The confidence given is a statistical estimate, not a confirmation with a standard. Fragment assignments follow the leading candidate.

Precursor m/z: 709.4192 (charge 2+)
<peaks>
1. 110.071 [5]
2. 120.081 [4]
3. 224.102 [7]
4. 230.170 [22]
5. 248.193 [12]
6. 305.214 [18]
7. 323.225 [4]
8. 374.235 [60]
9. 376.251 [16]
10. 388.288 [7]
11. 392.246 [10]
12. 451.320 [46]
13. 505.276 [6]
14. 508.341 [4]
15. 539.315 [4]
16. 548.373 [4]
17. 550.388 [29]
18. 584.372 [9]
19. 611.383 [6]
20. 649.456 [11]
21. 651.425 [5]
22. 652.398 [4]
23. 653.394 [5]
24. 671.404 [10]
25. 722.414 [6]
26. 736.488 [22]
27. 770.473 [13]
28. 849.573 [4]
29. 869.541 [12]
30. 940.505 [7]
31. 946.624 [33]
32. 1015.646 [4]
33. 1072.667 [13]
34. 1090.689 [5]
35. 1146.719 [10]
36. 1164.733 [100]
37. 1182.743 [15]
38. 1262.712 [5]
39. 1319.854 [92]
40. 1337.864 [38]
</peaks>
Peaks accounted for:
m/z 451.320: y1 +K(tmtpro)
m/z 550.388: y2 +V
m/z 649.456: y3 +V
m/z 736.488: y4 +S
m/z 849.573: y5 +L
m/z 946.624: y6 +P
m/z 584.372: b3-98
m/z 671.404: b4-98
m/z 770.473: b5-98
m/z 869.541: b6-98
m/z 305.214: cleaved tag
Peptide candidates:
  (tmtpro)-S(ph)PLSVVK(tmtpro) (confident)
Elemental formula: C49[13C]14H111N10[15N]4O19P; Theoretical neutral mass: 1416.8239 Da; Cleavages seen: 6 of 6; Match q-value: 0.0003; Species: Mus musculus; Order taken from the database: none

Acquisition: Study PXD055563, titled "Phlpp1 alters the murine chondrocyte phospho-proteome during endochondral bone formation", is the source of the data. The sample analysed here came from Mus musculus. The sample: material: chondrocytes; extract: phosphopeptide enriched (Fe-NTA); fraction: 04. The protease used was trypsin. Data were collected on Orbitrap Fusion Lumos.